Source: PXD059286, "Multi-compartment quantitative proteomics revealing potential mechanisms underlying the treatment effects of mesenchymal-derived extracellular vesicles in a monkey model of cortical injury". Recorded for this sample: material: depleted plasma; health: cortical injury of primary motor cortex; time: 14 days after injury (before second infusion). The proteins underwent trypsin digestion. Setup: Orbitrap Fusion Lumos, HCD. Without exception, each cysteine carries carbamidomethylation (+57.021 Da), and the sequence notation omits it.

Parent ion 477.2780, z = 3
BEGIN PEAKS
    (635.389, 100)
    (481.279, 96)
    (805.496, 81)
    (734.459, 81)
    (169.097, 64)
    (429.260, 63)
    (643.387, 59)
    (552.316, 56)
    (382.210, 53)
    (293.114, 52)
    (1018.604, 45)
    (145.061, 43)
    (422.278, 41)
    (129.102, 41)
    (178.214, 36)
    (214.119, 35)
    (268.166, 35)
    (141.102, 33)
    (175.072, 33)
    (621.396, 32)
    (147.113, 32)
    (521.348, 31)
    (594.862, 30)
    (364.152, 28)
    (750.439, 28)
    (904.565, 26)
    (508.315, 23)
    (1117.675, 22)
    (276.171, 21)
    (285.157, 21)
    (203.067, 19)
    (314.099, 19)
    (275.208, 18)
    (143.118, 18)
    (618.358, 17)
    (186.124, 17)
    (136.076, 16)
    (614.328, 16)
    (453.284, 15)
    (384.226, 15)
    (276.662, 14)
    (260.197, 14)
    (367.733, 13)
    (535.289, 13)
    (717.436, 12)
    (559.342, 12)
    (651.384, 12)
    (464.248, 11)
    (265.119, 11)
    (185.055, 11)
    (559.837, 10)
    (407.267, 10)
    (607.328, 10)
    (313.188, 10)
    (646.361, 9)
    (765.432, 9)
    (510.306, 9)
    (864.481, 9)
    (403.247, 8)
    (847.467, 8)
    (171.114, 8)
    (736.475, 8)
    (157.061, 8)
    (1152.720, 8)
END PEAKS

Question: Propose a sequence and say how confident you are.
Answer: GSPAVNVAVNVFKK - confident

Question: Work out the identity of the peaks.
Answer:
147.113 y1
275.208 y2
422.278 y3
521.348 y4
635.389 y5
734.459 y6
367.733 y6(2+)
805.496 y7
403.247 y7(2+)
904.565 y8
1018.604 y9
1117.675 y10
559.342 y10(2+)
594.862 y11(2+)
643.387 y12(2+)
429.260 y12(3+)
145.061 b2
129.102 y1-H2O
618.358 y5-NH3
717.436 y6-NH3
607.328 b7-H2O
214.119 a3
141.102 internal PA-CO
143.118 internal AV-CO
169.097 internal PA
171.114 internal AV
268.166 internal PAV
276.171 internal FK
285.157 internal AVN
313.188 internal VNV
382.210 internal PAVN
384.226 internal AVNV
481.279 internal PAVNV
552.316 internal PAVNVA
Apparently also in the isolation window: DSEITFIK, charge 2, m/z 476.75; its peaks: b2 203.067, y2 260.197, y3 407.267, y4 508.315, y5 621.396, y6 750.439